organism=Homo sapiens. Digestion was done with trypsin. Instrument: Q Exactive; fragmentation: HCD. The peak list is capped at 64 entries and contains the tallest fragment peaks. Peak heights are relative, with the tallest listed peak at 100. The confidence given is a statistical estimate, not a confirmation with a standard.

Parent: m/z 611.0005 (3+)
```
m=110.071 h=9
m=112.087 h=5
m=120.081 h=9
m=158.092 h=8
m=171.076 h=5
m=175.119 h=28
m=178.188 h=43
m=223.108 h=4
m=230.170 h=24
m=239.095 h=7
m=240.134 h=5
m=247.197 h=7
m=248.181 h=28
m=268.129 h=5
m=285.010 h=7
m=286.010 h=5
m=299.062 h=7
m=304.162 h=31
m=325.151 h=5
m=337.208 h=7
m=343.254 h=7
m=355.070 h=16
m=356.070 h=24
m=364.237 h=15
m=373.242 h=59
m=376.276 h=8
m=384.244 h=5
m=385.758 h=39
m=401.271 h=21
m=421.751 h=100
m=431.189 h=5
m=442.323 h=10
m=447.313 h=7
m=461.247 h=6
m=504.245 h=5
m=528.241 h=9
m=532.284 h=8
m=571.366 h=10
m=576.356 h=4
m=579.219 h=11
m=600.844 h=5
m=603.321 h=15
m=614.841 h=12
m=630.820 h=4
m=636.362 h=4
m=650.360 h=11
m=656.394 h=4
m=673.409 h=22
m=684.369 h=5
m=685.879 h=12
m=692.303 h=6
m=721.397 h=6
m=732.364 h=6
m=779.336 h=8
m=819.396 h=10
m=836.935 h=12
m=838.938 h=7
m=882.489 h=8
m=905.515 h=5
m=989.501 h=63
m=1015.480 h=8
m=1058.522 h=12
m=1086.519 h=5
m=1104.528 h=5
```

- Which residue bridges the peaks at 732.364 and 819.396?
  The interval measures 87.032 and matches serine (S), residue mass 87.032.

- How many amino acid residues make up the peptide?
  Peptide length = 15 residues.

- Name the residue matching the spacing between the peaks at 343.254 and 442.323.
  The peaks are 99.069 apart, matching valine (V) with residue mass 99.068.

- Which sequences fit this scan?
  [TMT6plex]-IVERDGLSEAAAQSR
How sure: confident, 99%

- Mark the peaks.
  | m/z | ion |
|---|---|
| 112.087 | immonium R-NH3 |
| 158.092 | y1-NH3 |
| 175.119 | y1 |
| 230.170 | intact tag |
| 343.254 | b1 |
| 364.237 | b4 2+ |
| 421.751 | b5 2+ |
| 442.323 | b2 |
| 461.247 | y4 |
| 532.284 | y5 |
| 571.366 | b3 |
| 603.321 | y6 |
| 614.841 | b9 2+ |
| 630.820 | y12 2+ |
| 650.360 | b10 2+ |
| 685.879 | b11 2+ |
| 721.397 | b12 2+ |
| 732.364 | y7 |
| 819.396 | y8 |
| 882.489 | b6-NH3 |
| 989.501 | y10 |
| 1086.519 | y11-H2O |
| 1104.528 | y11 |